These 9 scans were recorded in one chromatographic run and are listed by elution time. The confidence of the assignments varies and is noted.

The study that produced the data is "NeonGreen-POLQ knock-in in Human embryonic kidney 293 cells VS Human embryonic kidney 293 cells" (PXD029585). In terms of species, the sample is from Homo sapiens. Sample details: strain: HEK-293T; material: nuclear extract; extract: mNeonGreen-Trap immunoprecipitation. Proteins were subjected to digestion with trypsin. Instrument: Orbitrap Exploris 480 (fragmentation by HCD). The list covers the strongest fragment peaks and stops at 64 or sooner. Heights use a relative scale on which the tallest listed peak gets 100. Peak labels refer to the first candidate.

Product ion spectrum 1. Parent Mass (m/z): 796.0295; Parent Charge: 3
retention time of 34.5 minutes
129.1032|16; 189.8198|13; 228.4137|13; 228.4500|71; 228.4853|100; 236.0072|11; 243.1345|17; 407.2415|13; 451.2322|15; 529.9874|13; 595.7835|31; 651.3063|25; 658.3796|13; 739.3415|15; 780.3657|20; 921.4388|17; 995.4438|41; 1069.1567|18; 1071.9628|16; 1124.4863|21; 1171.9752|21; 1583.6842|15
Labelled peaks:
* 651.3063 = y5
* 780.3657 = y6 +E
* 995.4438 = y8 +SQ
* 1124.4863 = y9 +E
* 1071.9628 = y20 2+
* 243.1345 = b2 +LE
* 451.2322 = b4 +AH
* 921.4388 = b9
* 595.7835 = b12 2+ +PGD
* 739.3415 = b15 2+ +AES
Proposed sequence: LEAHRGEAGPGDAESQEAEFER via the M+1 peak, fairly confident, 90%
PTMs: none
Chemical formula: C98H149N31O39
Monoisotopic mass: 2384.0629 Da
Observed mass: 2385.067 Da (M+1 peak)
Residues the ladder does not order: L1-E2, A3-H4, R5-G9, P10-D12, A18-R22

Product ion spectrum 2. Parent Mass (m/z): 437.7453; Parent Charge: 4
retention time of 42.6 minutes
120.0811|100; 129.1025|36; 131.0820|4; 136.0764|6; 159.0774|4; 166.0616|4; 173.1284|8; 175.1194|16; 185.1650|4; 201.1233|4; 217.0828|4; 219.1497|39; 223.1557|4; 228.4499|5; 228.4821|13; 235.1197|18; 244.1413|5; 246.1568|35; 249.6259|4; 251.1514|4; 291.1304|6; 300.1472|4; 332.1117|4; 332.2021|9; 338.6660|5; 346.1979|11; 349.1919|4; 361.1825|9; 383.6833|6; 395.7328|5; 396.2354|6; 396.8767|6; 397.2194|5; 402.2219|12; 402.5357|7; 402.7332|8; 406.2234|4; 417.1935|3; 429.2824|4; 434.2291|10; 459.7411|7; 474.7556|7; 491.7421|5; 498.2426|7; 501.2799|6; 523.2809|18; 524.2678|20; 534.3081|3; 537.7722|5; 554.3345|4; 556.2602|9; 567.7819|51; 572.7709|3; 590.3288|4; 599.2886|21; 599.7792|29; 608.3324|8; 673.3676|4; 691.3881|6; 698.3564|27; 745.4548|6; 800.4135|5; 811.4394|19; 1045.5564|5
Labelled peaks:
* 175.1194 = y1 +R
* 246.1568 = y2 +A
* 361.1825 = y3 +D
* 498.2426 = y4 +H
* 249.6259 = y4 2+
* 599.2886 = y5 +T
* 300.1472 = y5 2+
* 698.3564 = y6 +V
* 811.4394 = y7 +L
* 406.2234 = y7 2+
* 474.7556 = y8 2+ +H
* 1045.5564 = y9 +P
* 523.2809 = y9 2+
* 349.1919 = y9 3+
* 608.3324 = y11 2+ +GI
* 501.2799 = y14 3+ +GTK
* 534.3081 = y15 3+ +V
* 590.3288 = b6
* 397.2194 = y7-H2O 2+
* 219.1497 = a2
* 131.0820 = int. GT-CO
* 159.0774 = int. GT
* 173.1284 = int. VT-CO
* 201.1233 = int. VT
* 223.1557 = int. HL-CO
* 235.1197 = int. PH
* 251.1514 = int. HL
* 120.0811 = F immonium
Proposed sequence: FVGTKGIPHLVTHDAR, confident, 99%
PTMs: none
Chemical formula: C79H126N24O21
Monoisotopic mass: 1746.9529 Da
Observed mass: 1746.952 Da
Residues the ladder does not order: G3-K5

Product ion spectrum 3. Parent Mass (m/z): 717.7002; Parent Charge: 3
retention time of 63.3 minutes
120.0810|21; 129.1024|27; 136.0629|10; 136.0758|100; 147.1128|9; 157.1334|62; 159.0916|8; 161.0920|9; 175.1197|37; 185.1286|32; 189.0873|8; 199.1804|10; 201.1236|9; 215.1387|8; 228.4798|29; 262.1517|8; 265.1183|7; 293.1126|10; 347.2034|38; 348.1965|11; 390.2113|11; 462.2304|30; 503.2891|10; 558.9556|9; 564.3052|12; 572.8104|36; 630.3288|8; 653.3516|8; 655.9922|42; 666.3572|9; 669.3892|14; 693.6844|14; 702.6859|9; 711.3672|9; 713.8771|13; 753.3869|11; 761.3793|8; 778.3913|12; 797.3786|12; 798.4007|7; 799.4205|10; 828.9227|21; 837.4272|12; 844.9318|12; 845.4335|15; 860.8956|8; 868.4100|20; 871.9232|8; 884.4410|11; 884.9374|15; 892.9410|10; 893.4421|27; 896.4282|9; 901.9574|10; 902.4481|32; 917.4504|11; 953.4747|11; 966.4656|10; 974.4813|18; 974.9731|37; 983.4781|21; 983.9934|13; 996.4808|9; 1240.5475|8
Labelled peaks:
* 175.1197 = y1 +R
* 347.2034 = y3 +TA
* 462.2304 = y4 +D
* 761.3793 = y7 +ALD
* 572.8104 = y10 2+ +ARR
* 630.3288 = y11 2+ +D
* 837.4272 = y15 2+
* 901.9574 = y16 2+ +E
* 983.4781 = y17 2+ +Y
* 655.9922 = y17 3+
* 693.6844 = y18 3+ +L
* 185.1286 = b2 +AL
* 348.1965 = b3 +Y
* 844.9318 = b15 2+
* 902.4481 = b16 2+ +D
* 564.3052 = y10-NH3 2+
* 713.8771 = y13-NH3 2+
* 778.3913 = y14-NH3 2+
* 828.9227 = y15-NH3 2+
* 892.9410 = y16-H2O 2+
* 974.4813 = y17-H2O 2+
* 974.9731 = y17-NH3 2+
* 893.4421 = b16-H2O 2+
* 157.1334 = a2
* 711.3672 = parent-H2O 3+
* 265.1183 = int. YE-CO
* 293.1126 = int. YE
* 136.0758 = Y immonium
* 845.4335 = b15 2+ isotope
Proposed sequence: ALYETELADARRALDDTAR via the M+1 peak, confident, 99%
PTMs: none
Chemical formula: C90H148N28O33
Monoisotopic mass: 2149.0764 Da
Observed mass: 2150.079 Da (M+1 peak)
Residues the ladder does not order: T5-A8, A10-R12, A13-D15, T17-A18

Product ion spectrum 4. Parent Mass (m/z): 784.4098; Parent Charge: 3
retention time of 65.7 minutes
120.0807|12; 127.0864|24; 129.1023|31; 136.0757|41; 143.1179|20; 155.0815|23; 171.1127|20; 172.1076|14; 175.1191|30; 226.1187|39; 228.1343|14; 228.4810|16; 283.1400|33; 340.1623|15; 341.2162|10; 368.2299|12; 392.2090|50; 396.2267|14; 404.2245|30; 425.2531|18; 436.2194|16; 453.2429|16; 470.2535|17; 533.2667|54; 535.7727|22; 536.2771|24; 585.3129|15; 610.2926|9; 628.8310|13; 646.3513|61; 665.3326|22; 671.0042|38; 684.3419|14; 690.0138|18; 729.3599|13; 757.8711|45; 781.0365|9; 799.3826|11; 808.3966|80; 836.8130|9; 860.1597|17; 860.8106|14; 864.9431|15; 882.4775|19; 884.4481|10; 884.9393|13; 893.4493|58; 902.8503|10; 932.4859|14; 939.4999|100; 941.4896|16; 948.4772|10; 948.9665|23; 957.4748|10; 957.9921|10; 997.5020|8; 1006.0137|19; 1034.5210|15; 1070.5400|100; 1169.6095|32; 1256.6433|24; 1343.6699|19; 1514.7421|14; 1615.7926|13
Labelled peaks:
* 175.1191 = y1 +R
* 729.3599 = y11 2+
* 1514.7421 = y12 +G
* 757.8711 = y12 2+
* 1615.7926 = y13 +T
* 808.3966 = y13 2+
* 864.9431 = y14 2+ +I
* 585.3129 = y4-H2O
* 533.2667 = y8-H2O 2+
* 799.3826 = y13-H2O 2+
* 120.0807 = F immonium
Proposed sequence: LPVPESITGFARLTVS[+79.9663]EWLR, doubtful, 35% / LPVPESITGFARLT[+79.9663]VSEWLR, doubtful, 5% / anything else, tentative, 60%
Localization is not certain.
Observed mass: 2350.208 Da

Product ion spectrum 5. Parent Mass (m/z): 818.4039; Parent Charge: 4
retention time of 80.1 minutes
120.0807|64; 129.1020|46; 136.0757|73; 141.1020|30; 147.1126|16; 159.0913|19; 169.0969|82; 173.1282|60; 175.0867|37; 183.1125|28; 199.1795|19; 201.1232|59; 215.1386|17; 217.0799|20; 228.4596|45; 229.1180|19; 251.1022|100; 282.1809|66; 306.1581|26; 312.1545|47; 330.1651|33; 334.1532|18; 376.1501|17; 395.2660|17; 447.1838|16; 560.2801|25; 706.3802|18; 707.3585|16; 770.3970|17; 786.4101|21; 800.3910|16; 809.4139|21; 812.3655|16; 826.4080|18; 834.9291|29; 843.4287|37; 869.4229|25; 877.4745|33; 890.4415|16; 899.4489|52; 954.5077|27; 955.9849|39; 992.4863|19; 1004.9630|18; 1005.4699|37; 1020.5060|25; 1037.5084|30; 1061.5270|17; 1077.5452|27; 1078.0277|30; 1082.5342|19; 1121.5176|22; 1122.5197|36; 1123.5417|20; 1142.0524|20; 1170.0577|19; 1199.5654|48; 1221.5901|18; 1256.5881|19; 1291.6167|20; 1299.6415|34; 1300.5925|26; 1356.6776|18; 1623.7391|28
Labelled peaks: no assignments
Proposed sequence: unidentified
Observed mass: 3269.586 Da

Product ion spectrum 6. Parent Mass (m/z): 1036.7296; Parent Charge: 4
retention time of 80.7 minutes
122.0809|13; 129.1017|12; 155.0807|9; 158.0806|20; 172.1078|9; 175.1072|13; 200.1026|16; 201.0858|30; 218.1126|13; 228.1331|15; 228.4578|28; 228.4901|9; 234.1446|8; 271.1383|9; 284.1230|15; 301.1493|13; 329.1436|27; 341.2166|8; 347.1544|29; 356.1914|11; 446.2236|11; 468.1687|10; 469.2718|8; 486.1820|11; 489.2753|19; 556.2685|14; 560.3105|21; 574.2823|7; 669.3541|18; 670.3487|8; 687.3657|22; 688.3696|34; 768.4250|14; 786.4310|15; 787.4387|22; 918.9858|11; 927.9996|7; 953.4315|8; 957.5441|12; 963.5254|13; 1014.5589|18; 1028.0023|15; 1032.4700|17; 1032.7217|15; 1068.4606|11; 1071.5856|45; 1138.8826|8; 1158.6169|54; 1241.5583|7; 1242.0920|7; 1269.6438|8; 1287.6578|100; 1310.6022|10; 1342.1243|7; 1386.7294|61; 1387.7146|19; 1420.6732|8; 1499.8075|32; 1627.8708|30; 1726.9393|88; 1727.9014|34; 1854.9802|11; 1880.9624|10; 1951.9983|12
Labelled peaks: no assignments
Proposed sequence: unknown
Observed mass: 4142.889 Da

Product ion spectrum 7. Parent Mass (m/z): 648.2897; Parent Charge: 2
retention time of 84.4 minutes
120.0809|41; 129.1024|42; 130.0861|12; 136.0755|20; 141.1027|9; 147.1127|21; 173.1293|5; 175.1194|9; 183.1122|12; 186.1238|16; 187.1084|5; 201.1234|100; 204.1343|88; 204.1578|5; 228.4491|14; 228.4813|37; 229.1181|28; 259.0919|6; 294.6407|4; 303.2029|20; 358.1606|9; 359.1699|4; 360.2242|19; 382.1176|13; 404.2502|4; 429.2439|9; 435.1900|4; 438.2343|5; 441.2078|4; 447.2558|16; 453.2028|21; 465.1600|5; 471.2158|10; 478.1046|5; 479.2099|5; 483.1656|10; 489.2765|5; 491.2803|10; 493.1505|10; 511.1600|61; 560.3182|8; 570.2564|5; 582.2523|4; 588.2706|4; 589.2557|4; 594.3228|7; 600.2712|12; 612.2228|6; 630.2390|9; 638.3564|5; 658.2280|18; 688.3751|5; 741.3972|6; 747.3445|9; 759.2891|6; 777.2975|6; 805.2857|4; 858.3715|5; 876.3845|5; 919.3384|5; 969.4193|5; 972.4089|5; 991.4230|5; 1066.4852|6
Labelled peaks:
* 147.1127 = y1 +K
* 204.1343 = y2 +G
* 303.2029 = y3 +V
* 404.2502 = y4 +T
* 491.2803 = y5 +S
* 638.3564 = y6 +F
* 229.1181 = b2 +DL
* 382.1176 = b3 +E[+23.9581]
* 511.1600 = b4 +E
* 658.2280 = b5 +F
* 129.1024 = y1-H2O
* 130.0861 = y1-NH3
* 186.1238 = y2-H2O
* 187.1084 = y2-NH3
* 493.1505 = b4-H2O
* 201.1234 = a2
* 483.1656 = a4
* 630.2390 = a5
* 120.0809 = F immonium
Proposed sequence: DLEEFFSTVGK with an aluminium ion in place of three protons (+23.958 Da); the site is not settled, fairly confident, 90%
Observed mass: 1294.565 Da

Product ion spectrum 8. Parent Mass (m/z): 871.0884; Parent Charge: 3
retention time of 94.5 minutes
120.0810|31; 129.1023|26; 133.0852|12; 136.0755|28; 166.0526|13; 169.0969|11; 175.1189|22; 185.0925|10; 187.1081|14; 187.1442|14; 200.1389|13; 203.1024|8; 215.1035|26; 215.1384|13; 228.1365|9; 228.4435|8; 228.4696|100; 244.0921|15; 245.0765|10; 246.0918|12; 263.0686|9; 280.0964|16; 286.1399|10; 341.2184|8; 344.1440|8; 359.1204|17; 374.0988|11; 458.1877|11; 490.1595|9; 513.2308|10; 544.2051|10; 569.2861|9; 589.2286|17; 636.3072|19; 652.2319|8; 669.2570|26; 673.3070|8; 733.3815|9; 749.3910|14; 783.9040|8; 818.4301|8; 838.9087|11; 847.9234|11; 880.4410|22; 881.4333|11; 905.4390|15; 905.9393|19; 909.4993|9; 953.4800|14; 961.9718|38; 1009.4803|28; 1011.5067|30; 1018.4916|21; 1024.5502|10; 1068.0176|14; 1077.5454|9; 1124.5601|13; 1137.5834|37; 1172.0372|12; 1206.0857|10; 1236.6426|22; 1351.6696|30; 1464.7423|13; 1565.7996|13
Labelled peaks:
* 175.1189 = y1 +R
* 636.3072 = y5
* 749.3910 = y6 +I
* 880.4410 = y7 +M
* 1009.4803 = y8 +E
* 1137.5834 = y9 +K
* 569.2861 = y9 2+
* 1236.6426 = y10 +V
* 1351.6696 = y11 +D
* 1464.7423 = y12 +L
* 1565.7996 = y13 +T
* 847.9234 = y14 2+ +E
* 905.4390 = y15 2+ +D
* 961.9718 = y16 2+ +I
* 1011.5067 = y17 2+ +V
* 215.1035 = b2 +VD
* 344.1440 = b3 +E
* 458.1877 = b4 +N
* 589.2286 = b5 +M
* 838.9087 = y14-H2O 2+
* 953.4800 = y16-NH3 2+
* 1068.0176 = y18-H2O 2+
* 187.1081 = a2
* 187.1442 = int. TL-CO
* 215.1384 = int. TL
* 244.0921 = int. EN
* 245.0765 = int. DE
* 246.0918 = int. NM
* 359.1204 = int. DEN
* 490.1595 = int. DENM
* 120.0810 = F immonium
* 905.9393 = y15 2+ isotope
Proposed sequence: VDENMVIDETLDVKEMIFNAER via the M+1 peak, confident, 99%
PTMs: none
Chemical formula: C111H180N28O40S2
Monoisotopic mass: 2609.2353 Da
Observed mass: 2610.243 Da (M+1 peak)
Residues the ladder does not order: V1-D2, F18-E21

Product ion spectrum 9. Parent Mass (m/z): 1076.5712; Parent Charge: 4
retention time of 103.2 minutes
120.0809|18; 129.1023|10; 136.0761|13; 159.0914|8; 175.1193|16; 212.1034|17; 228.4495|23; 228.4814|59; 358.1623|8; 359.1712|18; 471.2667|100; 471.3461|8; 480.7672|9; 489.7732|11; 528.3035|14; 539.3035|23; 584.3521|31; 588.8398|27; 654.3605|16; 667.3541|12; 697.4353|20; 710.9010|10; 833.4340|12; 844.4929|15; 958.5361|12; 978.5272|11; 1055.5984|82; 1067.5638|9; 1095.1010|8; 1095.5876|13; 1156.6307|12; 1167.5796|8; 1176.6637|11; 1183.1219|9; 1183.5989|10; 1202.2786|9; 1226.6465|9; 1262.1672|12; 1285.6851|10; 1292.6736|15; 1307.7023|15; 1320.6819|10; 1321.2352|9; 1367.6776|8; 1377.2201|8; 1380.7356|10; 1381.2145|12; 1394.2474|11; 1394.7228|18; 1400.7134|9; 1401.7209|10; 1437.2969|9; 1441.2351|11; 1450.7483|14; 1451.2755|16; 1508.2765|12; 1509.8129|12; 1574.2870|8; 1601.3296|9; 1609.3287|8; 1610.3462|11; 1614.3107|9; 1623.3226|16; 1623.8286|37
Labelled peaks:
* 175.1193 = y1 +R
* 471.2667 = y4 +PAQ
* 584.3521 = y5 +I
* 697.4353 = y6 +I
* 844.4929 = y7 +F
* 958.5361 = y8 +N
* 1055.5984 = y9 +P
* 528.3035 = y9 2+
* 1156.6307 = y10 +T
* 1285.6851 = y11 +E
* 1400.7134 = y12 +D
* 1183.1219 = y21 2+
* 1226.6465 = y22 2+ +S
* 1262.1672 = y23 2+ +A
* 539.3035 = b5
* 667.3541 = b6 +Q
* 978.5272 = b9 +PTL
* 489.7732 = b9 2+
* 1176.6637 = b11 +VV
* 588.8398 = b11 2+
* 1307.7023 = b12 +M
* 654.3605 = b12 2+
* 710.9010 = b13 2+ +L
* 1095.1010 = b20 2+
* 1320.6819 = b25 2+
* 1394.2474 = b26 2+ +F
* 1450.7483 = b27 2+ +I
* 1508.2765 = b28 2+ +D
* 1623.3226 = b30 2+ +ET
* 1367.6776 = y25-NH3 2+
* 480.7672 = b9-H2O 2+
* 1614.3107 = b30-H2O 2+
* 212.1034 = int. PN
* 358.1623 = int. LED
* 359.1712 = int. PNF
* 120.0809 = F immonium
* 1401.7209 = y12 isotope
* 1623.8286 = b30 2+ isotope
Proposed sequence: VDRAPQPTLVVMLEDIASPRPPAEGFIDETPNFIIPAQR via the M+3 peak, confident, 99%
PTMs: none
Chemical formula: C193H307N51O58S
Monoisotopic mass: 4299.2362 Da
Observed mass: 4302.256 Da (M+3 peak)
Residues the ladder does not order: V1-P5, P7-L9, E14-I16, P19-R20, P21-G25, P36-Q38